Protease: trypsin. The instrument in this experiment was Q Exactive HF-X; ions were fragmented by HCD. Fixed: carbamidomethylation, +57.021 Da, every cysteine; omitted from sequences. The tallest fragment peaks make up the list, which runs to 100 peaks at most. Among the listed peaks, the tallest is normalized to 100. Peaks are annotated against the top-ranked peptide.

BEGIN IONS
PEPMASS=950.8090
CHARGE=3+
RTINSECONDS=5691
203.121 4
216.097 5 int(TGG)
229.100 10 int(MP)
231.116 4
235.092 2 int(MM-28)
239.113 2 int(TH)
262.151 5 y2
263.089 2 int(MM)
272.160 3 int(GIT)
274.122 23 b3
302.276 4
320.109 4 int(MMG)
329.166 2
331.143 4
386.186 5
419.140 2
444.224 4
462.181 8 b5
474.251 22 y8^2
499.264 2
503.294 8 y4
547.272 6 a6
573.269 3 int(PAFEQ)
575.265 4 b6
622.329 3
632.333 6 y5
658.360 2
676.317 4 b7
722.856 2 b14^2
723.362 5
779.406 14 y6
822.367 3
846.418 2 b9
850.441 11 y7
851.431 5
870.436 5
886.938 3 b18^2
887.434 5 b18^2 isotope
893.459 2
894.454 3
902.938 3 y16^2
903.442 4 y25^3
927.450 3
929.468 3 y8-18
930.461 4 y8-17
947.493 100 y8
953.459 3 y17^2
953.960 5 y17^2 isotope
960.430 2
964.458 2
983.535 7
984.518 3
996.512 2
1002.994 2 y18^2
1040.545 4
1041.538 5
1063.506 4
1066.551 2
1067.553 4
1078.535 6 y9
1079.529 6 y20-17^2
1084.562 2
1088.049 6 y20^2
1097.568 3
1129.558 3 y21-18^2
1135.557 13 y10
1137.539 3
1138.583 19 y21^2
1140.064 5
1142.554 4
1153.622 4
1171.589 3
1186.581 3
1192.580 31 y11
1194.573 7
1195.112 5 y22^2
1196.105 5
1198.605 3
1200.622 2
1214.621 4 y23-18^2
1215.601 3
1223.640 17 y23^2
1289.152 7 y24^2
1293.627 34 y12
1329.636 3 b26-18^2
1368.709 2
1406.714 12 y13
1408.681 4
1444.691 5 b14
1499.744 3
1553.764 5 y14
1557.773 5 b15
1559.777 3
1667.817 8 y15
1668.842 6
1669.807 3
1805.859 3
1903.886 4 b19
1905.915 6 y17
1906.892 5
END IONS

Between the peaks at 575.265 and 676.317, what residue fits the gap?
The residue mass of threonine (T) is 101.048, which matches the gap of 101.052.

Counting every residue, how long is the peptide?
Its length is 27 residues.

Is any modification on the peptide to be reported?
No modifications to list.

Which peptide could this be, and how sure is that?
1. AAMMGITGLVTHNFLTGGMPAFEQISR	99%